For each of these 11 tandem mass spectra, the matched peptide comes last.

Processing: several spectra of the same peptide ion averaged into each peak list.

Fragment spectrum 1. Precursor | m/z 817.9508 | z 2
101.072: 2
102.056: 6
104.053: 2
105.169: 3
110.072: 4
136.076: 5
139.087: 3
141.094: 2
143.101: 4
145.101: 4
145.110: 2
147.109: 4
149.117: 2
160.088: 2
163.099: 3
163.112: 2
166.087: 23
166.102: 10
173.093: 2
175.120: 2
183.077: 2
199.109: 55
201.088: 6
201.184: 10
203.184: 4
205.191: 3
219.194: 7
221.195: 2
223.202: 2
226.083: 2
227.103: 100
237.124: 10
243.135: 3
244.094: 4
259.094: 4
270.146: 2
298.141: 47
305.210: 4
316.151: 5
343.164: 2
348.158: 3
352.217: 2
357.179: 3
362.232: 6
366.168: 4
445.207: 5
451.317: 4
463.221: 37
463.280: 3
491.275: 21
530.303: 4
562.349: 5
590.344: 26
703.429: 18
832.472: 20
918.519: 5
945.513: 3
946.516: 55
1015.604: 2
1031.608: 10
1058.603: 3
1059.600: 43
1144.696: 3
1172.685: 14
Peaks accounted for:
166.087: y1+
237.124: y2+
366.168: y3+
463.221: y4+
362.232: b1+
491.275: b2+
590.344: b3+
703.429: b4+
832.472: b5+
946.516: b6+
1059.600: b7+
1172.685: b8+
348.158: y3-H2O+
445.207: y4-H2O+
463.280: a2+
562.349: a3+
918.519: a6+
1031.608: a7+
1144.696: a8+
173.093: int. EA-CO
183.077: int. EA-H2O
199.109: int. PE-CO
201.088: int. EA
226.083: int. EN-H2O
227.103: int. PE
243.135: int. LE
244.094: int. EN
298.141: int. PEA
357.179: int. LEN
102.056: Imm-E
305.210: cleaved tag
Interpretation: (itraq8)-GEVLENLIPEAF (99%)

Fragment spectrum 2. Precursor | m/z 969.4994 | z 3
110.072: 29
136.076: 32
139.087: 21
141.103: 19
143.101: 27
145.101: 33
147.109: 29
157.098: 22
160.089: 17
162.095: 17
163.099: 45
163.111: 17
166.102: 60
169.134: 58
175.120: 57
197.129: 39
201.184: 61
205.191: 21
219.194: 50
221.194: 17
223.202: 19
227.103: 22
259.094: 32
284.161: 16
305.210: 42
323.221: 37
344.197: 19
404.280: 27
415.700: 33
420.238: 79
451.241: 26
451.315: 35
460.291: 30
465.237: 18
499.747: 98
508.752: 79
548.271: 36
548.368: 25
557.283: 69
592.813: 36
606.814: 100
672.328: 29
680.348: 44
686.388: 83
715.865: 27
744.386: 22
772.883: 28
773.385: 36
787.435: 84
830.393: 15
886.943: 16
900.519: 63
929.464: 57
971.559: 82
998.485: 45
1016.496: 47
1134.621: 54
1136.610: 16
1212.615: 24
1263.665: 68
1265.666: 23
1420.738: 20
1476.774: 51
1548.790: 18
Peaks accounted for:
175.120: y1+
460.291: y4+
686.388: y6+
787.435: y7+
900.519: y8+
971.559: y9+
1134.621: y10+
1263.665: y11+
1476.774: y14+
420.238: b1+
672.328: b3+
773.385: b4+
830.393: b5+
415.700: b5++
929.464: b6+
465.237: b6++
1016.496: b7+
508.752: b7++
1212.615: b9+
606.814: b9++
680.348: b10++
715.865: b11++
744.386: b12++
772.883: b13++
886.943: b15++
998.485: b7-H2O+
499.747: b7-H2O++
548.271: b8-H2O++
157.098: int. GV
169.134: int. PV-CO
197.129: int. PV
227.103: int. PE
284.161: int. VSP
344.197: int. PVF
110.072: Imm-H
136.076: Imm-Y
305.210: cleaved tag
Interpretation: (itraq8)-DHDTGVSPVFAGGVEYAITPEIATR (99%)

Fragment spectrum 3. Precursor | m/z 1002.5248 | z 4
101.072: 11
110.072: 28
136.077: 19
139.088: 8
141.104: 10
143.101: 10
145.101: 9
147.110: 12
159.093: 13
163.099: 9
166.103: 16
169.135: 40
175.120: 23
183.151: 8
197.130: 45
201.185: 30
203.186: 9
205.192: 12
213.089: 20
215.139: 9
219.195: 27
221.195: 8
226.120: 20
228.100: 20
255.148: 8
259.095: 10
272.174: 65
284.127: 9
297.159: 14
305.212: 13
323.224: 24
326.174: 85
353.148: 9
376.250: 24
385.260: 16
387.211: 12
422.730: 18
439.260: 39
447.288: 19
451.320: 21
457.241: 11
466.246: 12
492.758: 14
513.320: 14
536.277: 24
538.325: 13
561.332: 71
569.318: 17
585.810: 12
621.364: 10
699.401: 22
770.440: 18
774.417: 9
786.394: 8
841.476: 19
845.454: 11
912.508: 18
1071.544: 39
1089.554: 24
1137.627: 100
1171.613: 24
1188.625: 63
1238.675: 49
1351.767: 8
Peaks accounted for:
175.120: y1+
272.174: y2+
385.260: y3+
513.320: y4+
699.401: y5+
770.440: y6+
841.476: y7+
912.508: y8+
1137.627: y10+
569.318: y10++
1238.675: y11+
1351.767: y12+
376.250: b1+
447.288: b2+
561.332: b3+
1089.554: b9+
1188.625: b10+
255.148: y2-NH3+
1071.544: b9-H2O+
1171.613: b10-NH3+
169.135: int. VP-CO
197.130: int. VP
213.089: int. PD
215.139: int. IT
226.120: int. PQ
284.127: int. PDA
297.159: int. PQA
326.174: int. PVE
439.260: int. PVEL
538.325: int. PVELV
101.072: Imm-Q
159.093: Imm-W
305.212: cleaved tag
Interpretation: (itraq8)-AANPDASASVPVELVTASASGLDNNITPQAAAWQIPR (90%)

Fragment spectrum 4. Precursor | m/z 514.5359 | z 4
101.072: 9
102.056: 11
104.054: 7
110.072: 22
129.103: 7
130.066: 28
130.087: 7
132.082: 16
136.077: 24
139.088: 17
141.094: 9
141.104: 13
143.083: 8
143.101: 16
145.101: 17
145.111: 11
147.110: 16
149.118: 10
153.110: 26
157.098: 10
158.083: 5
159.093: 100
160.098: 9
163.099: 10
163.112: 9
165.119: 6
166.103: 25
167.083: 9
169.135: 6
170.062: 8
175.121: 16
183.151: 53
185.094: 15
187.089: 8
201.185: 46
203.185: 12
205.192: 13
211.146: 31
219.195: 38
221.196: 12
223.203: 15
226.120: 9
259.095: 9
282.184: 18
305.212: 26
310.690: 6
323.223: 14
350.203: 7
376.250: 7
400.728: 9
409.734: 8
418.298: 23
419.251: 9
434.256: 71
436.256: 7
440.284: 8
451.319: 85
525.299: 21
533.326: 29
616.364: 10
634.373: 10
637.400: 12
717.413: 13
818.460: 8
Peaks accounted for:
451.319: y1+
637.400: y2+
434.256: b1+
533.326: b2+
634.373: b3+
310.690: y2-NH3++
616.364: b3-H2O+
717.413: b4-H2O+
818.460: b5-H2O+
282.184: int. PLA
102.056: Imm-E
159.093: Imm-W
305.212: cleaved tag
160.098: Imm-W M+1
Interpretation: (itraq8)-EVTTTPLAADDWK(itraq8) (90%)

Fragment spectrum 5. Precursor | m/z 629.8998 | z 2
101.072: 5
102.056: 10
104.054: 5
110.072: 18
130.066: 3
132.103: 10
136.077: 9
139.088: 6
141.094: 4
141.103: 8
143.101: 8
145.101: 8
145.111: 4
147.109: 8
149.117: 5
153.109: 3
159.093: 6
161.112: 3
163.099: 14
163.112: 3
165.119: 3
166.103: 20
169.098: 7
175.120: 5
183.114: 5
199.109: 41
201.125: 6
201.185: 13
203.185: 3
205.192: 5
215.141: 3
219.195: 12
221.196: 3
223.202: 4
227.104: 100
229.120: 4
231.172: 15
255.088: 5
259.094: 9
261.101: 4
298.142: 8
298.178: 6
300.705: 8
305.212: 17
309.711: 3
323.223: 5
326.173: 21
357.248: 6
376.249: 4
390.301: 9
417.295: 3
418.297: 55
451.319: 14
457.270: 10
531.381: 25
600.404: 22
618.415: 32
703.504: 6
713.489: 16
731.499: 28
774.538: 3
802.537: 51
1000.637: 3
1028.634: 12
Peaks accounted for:
132.103: y1+
231.172: y2+
457.270: y4+
418.297: b1+
531.381: b2+
618.415: b3+
731.499: b4+
802.537: b5+
1028.634: b7+
600.404: b3-H2O+
713.489: b4-H2O+
390.301: a1+
703.504: a4+
774.538: a5+
1000.637: a7+
298.142: int. APE
326.173: int. PEV
102.056: Imm-E
305.212: cleaved tag
Interpretation: (itraq8)-IISLAPEVL (99%)

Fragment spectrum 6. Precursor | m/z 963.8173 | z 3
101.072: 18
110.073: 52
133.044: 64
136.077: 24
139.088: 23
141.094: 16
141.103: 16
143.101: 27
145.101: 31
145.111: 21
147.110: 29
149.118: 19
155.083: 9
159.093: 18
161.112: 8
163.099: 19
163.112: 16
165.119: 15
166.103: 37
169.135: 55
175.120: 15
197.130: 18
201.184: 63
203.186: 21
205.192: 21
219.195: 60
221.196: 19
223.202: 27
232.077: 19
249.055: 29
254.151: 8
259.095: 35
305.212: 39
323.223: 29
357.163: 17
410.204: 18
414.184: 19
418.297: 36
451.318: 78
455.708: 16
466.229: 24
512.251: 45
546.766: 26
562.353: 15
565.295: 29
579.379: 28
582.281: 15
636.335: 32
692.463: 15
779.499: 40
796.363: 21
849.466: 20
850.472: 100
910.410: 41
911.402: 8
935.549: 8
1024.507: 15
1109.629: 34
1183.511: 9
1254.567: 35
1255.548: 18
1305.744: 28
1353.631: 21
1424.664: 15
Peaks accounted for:
451.318: y1+
579.379: y2+
692.463: y3+
779.499: y4+
1109.629: y7+
1305.744: y9+
910.410: b5+
1183.511: b7+
1254.567: b8+
1353.631: b9+
1424.664: b10+
562.353: y2-NH3+
254.151: int. PVG
357.163: int. C(cam)PV
414.184: int. C(cam)PVG
101.072: Imm-Q
133.044: Imm-C(cam)
305.212: cleaved tag
911.402: b5+ M+1
Interpretation: (itraq8)-C(cam)VAC(cam)N(deam)LC(cam)AVAC(cam)PVGC(cam)ISLQK(itraq8) (99%)

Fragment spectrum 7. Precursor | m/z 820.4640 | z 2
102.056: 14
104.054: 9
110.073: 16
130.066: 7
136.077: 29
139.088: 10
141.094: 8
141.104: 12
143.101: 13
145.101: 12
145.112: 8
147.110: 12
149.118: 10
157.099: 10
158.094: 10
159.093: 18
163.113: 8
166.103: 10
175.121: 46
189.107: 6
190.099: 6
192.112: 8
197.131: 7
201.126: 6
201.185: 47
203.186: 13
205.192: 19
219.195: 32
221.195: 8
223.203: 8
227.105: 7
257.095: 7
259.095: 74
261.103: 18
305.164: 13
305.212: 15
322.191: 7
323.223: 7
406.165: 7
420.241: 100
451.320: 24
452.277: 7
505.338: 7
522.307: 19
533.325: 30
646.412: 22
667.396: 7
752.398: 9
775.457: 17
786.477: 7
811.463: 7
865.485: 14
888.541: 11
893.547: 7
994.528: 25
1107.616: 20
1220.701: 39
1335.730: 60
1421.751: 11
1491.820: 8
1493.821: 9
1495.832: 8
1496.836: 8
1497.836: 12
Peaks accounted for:
175.121: y1+
322.191: y2+
522.307: y4+
752.398: y6+
865.485: y7+
994.528: y8+
1107.616: y9+
1220.701: y10+
420.241: b1+
533.325: b2+
646.412: b3+
775.457: b4+
888.541: b5+
158.094: y1-NH3+
305.164: y2-NH3+
505.338: a2+
811.463: p-H2O++
102.056: Imm-E
305.212: cleaved tag
Interpretation: (itraq8)-DLIELTESLFR (99%)

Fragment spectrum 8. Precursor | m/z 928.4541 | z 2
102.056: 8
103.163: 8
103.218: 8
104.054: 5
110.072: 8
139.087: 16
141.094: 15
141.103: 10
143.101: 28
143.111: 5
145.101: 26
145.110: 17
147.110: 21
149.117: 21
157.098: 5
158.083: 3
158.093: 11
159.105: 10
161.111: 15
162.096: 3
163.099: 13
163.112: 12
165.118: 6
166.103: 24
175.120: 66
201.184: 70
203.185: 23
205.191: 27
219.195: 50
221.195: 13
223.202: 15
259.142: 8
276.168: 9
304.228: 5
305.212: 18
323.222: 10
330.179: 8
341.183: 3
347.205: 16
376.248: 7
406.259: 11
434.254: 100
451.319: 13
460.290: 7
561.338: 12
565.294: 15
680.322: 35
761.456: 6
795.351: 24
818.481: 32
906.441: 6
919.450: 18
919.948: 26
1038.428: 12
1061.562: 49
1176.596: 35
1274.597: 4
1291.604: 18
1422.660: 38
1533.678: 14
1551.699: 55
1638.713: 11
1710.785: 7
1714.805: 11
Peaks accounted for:
175.120: y1+
276.168: y2+
347.205: y3+
460.290: y4+
561.338: y5+
761.456: y7+
818.481: y8+
1061.562: y10+
1176.596: y11+
1291.604: y12+
1422.660: y13+
434.254: b1+
565.294: b2+
680.322: b3+
795.351: b4+
1038.428: b6+
158.093: y1-NH3+
259.142: y2-NH3+
330.179: y3-NH3+
1274.597: y12-NH3+
406.259: a1+
919.450: p-H2O++
919.948: p-NH3++
102.056: Imm-E
104.054: Imm-M
305.212: cleaved tag
Interpretation: (itraq8)-EMDDNEGSLTLATR (99%)

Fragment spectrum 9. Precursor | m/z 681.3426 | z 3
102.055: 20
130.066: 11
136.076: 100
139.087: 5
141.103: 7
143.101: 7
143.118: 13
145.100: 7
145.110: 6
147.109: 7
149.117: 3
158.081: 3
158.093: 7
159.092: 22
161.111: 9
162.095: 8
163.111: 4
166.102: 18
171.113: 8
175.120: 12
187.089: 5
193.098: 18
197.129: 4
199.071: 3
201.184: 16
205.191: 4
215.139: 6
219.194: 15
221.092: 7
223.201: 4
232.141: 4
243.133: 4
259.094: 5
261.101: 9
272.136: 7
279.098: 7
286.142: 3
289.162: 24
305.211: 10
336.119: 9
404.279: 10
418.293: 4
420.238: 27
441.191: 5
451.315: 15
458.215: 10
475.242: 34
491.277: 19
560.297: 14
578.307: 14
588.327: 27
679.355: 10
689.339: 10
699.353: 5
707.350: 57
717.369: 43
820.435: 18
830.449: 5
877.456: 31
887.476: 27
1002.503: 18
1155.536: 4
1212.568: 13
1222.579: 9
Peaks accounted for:
175.120: y1+
232.141: y2+
289.162: y3+
475.242: y4+
588.327: y5+
717.369: y6+
830.449: y7+
887.476: y8+
1002.503: y9+
1222.579: y11+
420.238: b1+
491.277: b2+
578.307: b3+
707.350: b4+
820.435: b5+
877.456: b6+
1155.536: b8+
1212.568: b9+
158.093: y1-NH3+
272.136: y3-NH3+
458.215: y4-NH3+
699.353: y6-H2O+
560.297: b3-H2O+
689.339: b4-H2O+
679.355: a4+
143.118: int. LG-CO
171.113: int. LG
193.098: int. GY-CO
215.139: int. EL-CO
221.092: int. GY
243.133: int. EL
279.098: int. YD
286.142: int. DGI
336.119: int. GYD
102.055: Imm-E
136.076: Imm-Y
159.092: Imm-W
305.211: cleaved tag
Interpretation: (itraq8)-DASELGYDGIEIWGGR (99%)

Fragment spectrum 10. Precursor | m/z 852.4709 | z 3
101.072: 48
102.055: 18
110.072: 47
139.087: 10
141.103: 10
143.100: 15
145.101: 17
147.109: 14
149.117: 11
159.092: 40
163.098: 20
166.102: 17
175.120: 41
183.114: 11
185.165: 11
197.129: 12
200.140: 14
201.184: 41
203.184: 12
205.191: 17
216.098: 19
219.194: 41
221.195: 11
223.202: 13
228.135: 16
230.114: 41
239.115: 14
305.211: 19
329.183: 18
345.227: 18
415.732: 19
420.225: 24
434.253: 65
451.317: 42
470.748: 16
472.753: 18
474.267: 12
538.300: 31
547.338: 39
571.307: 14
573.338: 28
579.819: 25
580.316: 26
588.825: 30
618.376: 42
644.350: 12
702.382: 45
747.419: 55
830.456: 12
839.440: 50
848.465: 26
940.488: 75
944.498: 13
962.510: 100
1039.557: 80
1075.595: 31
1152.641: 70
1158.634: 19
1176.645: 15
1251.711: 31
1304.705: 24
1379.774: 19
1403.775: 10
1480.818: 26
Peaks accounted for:
175.120: y1+
345.227: y3+
474.267: y4+
573.338: y5+
702.382: y6+
839.440: y7+
420.225: y7++
940.488: y8+
470.748: y8++
1039.557: y9+
1152.641: y10+
1251.711: y11+
1379.774: y12+
1480.818: y13+
434.253: b1+
547.338: b2+
618.376: b3+
747.419: b4+
848.465: b5+
962.510: b6+
1075.595: b7+
1176.645: b8+
1304.705: b9+
1403.775: b10+
830.456: b5-H2O+
944.498: b6-H2O+
1158.634: b8-H2O+
200.140: int. NI-CO
216.098: int. TN
228.135: int. NI
230.114: int. TQ
239.115: int. TH
329.183: int. TNI
101.072: Imm-Q
102.055: Imm-E
110.072: Imm-H
305.211: cleaved tag
Interpretation: (itraq8)-ELAETNITQVIVTHEVEVAR (99%)

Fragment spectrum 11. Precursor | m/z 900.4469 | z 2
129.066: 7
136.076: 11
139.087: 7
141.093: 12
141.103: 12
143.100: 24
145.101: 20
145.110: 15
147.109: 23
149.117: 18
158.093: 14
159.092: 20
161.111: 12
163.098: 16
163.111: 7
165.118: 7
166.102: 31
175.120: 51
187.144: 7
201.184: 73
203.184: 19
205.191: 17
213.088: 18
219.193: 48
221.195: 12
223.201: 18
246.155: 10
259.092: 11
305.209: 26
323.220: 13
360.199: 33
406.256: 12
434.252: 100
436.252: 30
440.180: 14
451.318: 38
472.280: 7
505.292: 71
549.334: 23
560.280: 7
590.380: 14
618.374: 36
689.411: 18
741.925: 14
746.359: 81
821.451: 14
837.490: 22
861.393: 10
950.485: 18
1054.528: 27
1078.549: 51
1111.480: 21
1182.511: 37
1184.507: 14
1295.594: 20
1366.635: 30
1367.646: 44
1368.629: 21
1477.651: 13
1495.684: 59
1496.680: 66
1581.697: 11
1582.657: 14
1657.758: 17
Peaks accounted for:
175.120: y1+
246.155: y2+
360.199: y3+
560.280: y5+
746.359: y6+
861.393: y7+
1111.480: y9+
1182.511: y10+
1295.594: y11+
1366.635: y12+
434.252: b1+
505.292: b2+
618.374: b3+
689.411: b4+
1054.528: b7+
158.093: y1-NH3+
406.256: a1+
590.380: a3+
136.076: Imm-Y
159.092: Imm-W
305.209: cleaved tag
1367.646: y12+ M+1
1368.629: y12+ M+2
Interpretation: (itraq8)-EAIASYDWAENAR (99%)

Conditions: Material from Escherichia coli was analysed. Fragmentation = HCD.